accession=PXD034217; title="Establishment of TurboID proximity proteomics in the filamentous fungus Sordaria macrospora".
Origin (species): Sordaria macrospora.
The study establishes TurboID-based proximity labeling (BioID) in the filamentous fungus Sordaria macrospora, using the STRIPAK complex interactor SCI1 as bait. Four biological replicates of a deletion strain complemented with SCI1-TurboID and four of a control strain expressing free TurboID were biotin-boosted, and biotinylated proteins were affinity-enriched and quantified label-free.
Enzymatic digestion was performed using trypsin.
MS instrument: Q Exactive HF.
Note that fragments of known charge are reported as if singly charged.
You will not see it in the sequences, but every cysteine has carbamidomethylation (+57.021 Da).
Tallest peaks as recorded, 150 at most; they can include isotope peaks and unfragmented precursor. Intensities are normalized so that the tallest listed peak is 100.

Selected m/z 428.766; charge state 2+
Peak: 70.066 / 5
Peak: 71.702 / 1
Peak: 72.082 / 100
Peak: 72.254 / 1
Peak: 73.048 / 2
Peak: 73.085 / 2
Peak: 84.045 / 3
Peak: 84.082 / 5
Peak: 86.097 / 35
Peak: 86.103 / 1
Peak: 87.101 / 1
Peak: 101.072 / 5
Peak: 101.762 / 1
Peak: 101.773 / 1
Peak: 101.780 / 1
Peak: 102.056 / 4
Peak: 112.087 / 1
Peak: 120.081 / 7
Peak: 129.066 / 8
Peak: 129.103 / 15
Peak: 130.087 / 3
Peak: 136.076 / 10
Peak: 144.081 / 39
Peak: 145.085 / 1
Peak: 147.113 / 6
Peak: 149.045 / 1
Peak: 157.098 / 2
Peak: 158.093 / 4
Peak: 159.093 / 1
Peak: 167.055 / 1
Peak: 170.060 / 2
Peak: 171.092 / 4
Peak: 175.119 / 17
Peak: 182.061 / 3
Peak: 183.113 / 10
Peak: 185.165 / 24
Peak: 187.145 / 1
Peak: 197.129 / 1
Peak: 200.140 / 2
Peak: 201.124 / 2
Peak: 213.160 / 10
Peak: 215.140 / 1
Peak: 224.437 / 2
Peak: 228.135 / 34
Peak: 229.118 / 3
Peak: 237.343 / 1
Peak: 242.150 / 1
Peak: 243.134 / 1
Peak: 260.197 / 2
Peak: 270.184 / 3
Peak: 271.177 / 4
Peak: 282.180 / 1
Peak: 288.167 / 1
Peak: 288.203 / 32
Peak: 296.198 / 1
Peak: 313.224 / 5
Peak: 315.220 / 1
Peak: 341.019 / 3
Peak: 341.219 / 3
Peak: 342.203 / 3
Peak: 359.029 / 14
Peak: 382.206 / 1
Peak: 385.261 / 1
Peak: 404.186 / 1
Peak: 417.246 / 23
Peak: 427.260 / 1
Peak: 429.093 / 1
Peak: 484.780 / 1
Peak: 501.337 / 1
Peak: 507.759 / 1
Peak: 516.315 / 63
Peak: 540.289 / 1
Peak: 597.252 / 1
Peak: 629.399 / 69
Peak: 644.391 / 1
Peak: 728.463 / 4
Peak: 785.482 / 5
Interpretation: AGVLVELR (secure, 99%)
Mods: none | Formula: C38H69N11O11 | Theoretical neutral mass: 855.5178 Da | Intensity explained: 77% | Bond coverage: 7 of 7 | Cleavage: one end was not made by the enzyme | Residues whose order the peaks leave open: none
Peak identities:
72.082: immonium V
73.085: immonium V iso1
84.045: immonium E-H2O
86.097: immonium L/I
87.101: immonium L/I iso1
101.072: a2
102.056: immonium E
112.087: immonium R-NH3
129.066: b2
129.103: GV-CO internal
157.098: GV internal
158.093: y1-NH3
175.119: y1
185.165: VL-CO internal
200.140: a3
201.124: VE-CO internal
213.160: VL internal
215.140: EL-CO internal
228.135: b3
229.118: VE internal
243.134: EL internal
270.184: GVL internal
271.177: y2-NH3
288.203: y2
313.224: a4
341.219: b4
342.203: LVE internal
417.246: y3
516.315: y4
629.399: y5
728.463: y6
785.482: y7